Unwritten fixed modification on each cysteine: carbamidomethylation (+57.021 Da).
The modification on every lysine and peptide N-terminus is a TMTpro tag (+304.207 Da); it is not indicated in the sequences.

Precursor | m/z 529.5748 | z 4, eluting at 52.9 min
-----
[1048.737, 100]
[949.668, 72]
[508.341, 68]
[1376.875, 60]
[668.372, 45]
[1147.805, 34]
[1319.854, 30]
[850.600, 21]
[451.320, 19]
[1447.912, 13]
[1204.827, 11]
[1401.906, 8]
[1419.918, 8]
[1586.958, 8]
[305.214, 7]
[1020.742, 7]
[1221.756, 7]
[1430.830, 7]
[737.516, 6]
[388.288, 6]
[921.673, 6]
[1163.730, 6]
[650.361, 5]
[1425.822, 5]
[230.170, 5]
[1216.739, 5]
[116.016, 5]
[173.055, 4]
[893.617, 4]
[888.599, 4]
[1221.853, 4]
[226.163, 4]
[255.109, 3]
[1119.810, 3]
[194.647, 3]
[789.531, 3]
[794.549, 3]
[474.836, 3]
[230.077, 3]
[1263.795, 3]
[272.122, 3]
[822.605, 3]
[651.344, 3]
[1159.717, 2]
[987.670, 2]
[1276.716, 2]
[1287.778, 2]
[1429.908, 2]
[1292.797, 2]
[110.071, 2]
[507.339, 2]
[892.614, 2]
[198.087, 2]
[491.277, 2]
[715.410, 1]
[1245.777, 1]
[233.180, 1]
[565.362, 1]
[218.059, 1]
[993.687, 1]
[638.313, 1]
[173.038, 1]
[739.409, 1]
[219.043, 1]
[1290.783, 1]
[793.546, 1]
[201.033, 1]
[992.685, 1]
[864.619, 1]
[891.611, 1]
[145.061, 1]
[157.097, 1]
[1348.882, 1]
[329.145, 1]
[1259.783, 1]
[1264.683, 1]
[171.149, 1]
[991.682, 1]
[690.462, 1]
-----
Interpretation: KLVVVGDGACGK [confident]
Mods: only the fixed ones
Share of listed intensity explained: 80%
Bond coverage: 11 of 11
Observed mass: 2114.270 Da
Fragment assignments:
145.06	int(GD-CO)
157.10	int(VG)
173.06	int(GD)
218.06	int(CG)
226.16	y1++
230.08	int(GDG)
272.12	int(VGD)
305.21	tag ion
329.15	int(VGDG)
451.32	y1+
508.34	y2+
650.36	y3-H2O+
651.34	y3-NH3+
668.37	y3+
737.52	b1+
739.41	y4+
822.61	a2+
850.60	b2+
921.67	a3+
949.67	b3+
1020.74	a4+
1048.74	b4+
1119.81	a5+
1147.81	b5+
1204.83	b6+
1319.85	b7+
1348.88	a8+
1376.88	b8+
1419.92	a9+
1429.91	b9-H2O+
1447.91	b9+

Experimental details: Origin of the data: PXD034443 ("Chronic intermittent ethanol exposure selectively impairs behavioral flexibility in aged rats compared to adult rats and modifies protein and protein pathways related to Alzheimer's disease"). The sample originates from Rattus norvegicus. For digestion, trypsin was used. Note that the instrument was Q Exactive HF.